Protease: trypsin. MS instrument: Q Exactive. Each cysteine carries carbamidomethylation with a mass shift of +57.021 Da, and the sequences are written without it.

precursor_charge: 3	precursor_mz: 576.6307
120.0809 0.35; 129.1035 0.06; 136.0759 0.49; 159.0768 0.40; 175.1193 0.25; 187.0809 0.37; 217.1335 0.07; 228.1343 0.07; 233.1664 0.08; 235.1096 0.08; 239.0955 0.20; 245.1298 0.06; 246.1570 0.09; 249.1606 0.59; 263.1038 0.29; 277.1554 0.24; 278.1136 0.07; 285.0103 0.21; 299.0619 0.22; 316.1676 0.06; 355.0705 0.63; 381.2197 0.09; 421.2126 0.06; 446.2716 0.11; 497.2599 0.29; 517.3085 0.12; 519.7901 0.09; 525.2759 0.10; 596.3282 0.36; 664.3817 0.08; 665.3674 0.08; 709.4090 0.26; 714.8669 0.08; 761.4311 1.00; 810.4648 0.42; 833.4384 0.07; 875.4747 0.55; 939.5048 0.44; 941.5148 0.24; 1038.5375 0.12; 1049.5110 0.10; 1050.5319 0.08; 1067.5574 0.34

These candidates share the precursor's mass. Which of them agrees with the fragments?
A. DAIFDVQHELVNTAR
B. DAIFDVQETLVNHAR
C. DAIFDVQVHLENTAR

Answer B: DAIFDVQETLVNHAR. Count the b and y ions that match: 5 for A, 9 for B and 5 for C.

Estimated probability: 0.99
Assignments: 120.0809 Imm-F, 159.0768 a2+, 175.1193 y1+, 246.1570 y2+, 497.2599 y4+, 525.2759 y9-H2O++, 596.3282 y5+, 709.4090 y6+, 714.8669 y12++, 810.4648 y7+, 939.5048 y8+, 1050.5319 y9-NH3+, 1067.5574 y9+
Probable second peptide in the scan: IYNPFAASLR, 2+, precursor 576.32. Ions: 277.1554 b2+, 446.2716 y4+, 517.3085 y5+, 664.3817 y6+, 761.4311 y7+, 875.4747 y8+, 1038.5375 y9+